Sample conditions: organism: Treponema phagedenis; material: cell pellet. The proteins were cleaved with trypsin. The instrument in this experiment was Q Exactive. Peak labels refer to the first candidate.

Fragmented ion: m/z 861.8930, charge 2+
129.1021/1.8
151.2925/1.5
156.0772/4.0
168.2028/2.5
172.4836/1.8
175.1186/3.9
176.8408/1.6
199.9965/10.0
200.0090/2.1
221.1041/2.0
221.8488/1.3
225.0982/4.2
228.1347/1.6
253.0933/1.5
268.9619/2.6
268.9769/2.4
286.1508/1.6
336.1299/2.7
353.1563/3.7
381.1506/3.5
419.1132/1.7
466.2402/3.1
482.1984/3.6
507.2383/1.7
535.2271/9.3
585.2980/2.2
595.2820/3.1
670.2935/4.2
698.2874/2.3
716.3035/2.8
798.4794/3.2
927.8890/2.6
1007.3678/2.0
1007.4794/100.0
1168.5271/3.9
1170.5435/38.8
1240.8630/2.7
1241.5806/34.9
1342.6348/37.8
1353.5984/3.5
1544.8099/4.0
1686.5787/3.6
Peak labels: 175.1186: y1 +R; 466.2402: y3 +YQ; 595.2820: y4 +E; 1007.4794: y8; 1170.5435: y9 +Y; 1241.5806: y10 +A; 1342.6348: y11 +T; 381.1506: b4; 482.1984: b5 +T; 716.3035: b7 +AY; 286.1508: y2-NH3; 535.2271: b6-H2O; 698.2874: b7-H2O; 353.1563: a4; 225.0982: internal N(+0.98)H-CO; 253.0933: internal N(+0.98)H
Hits:
  GAN(+0.98)HTAYPVSEEYQR (strong, 90%)
Modifications: deamidation on N3
Formula: C74H107N21O27
Calculated monoisotopic mass: 1721.7645 Da
Error: +4.0 ppm
Matched intensity: 78%
Bonds covered: 7 of 14
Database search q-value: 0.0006
Protein: Flagellar protein FliL (fliL, Q56333)
Neutral mass: 1721.771 Da
Residues the ladder does not order: G1-H4, P8-E11, Y13-Q14